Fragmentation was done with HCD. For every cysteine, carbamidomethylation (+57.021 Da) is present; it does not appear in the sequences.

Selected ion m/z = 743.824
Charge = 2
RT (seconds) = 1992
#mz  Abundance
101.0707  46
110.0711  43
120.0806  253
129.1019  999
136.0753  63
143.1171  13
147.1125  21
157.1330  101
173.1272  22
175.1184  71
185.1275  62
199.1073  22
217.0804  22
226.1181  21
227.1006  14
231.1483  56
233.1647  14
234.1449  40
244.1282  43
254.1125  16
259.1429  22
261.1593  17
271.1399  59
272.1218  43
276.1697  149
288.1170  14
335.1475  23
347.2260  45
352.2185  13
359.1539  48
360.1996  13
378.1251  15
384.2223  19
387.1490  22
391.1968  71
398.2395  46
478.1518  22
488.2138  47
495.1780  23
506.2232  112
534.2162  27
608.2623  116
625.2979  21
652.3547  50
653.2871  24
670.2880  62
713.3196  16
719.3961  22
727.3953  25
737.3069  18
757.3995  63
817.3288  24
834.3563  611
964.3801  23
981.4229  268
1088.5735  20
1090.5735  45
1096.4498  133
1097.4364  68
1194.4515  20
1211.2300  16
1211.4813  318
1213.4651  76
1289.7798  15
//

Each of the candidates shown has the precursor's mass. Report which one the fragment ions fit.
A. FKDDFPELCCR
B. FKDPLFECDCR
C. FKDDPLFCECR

A, namely FKDDFPELCCR.

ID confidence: 0.99
Interpreted peaks: 120.0806 -> Imm-F; 175.1184 -> y1; 199.1073 -> int(PE-28); 227.1006 -> int(PE); 244.1282 -> int(KD); 259.1429 -> b2-17; 276.1697 -> b2; 335.1475 -> y2; 359.1539 -> int(KDD); 378.1251 -> int(DDF); 391.1968 -> b3; 478.1518 -> y3-17; 488.2138 -> b4-18; 495.1780 -> y3; 506.2232 -> b4; 608.2623 -> y4; 625.2979 -> a5; 653.2871 -> b5; 670.2880 -> y10(2+); 737.3069 -> y5; 817.3288 -> y6-17; 834.3563 -> y6; 981.4229 -> y7; 1096.4498 -> y8; 1194.4515 -> y9-17; 1211.4813 -> y9